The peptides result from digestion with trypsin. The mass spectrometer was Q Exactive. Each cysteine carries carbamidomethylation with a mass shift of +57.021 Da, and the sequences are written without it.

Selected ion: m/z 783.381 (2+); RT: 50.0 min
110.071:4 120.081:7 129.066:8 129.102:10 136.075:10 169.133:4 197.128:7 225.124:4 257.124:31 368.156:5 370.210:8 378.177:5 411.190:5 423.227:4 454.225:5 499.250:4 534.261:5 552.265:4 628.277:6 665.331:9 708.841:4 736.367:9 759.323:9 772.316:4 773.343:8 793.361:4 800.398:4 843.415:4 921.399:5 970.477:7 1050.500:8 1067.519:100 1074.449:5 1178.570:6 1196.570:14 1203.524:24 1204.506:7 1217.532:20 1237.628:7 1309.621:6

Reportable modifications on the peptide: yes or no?
Modifications to report: none.

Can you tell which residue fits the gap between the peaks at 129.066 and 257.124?
gap=128.058; residue=glutamine (Q); residue mass=128.059

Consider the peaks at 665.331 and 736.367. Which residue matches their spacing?
Subtraction gives 71.036, which matches the residue mass of alanine (A) (71.037).

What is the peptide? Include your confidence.
GAQLEPSFANQFEK
Reliability: 0.99

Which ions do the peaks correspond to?
m/z 1067.519: y_9
m/z 257.124: b_3
m/z 1196.570: y_10
m/z 129.102: y_1-H2O
m/z 736.367: y_6
m/z 665.331: y_5
m/z 1050.500: y_9-NH3
m/z 129.066: b_2
m/z 370.210: b_4
m/z 970.477: y_8
m/z 120.081: imm(F)
m/z 1309.621: y_11
m/z 1178.570: y_10-H2O
m/z 534.261: y_9²⁺
m/z 499.250: b_5
m/z 423.227: y_3

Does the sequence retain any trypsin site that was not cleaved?
There are none.

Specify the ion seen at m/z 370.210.
The peak at m/z 370.210 belongs to b_4, i.e. the first 4 residues (GAQL), charge 1+.

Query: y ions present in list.
y3, y5, y6, y8, y9, y10 and y11.

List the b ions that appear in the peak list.
b2, b3, b4 and b5.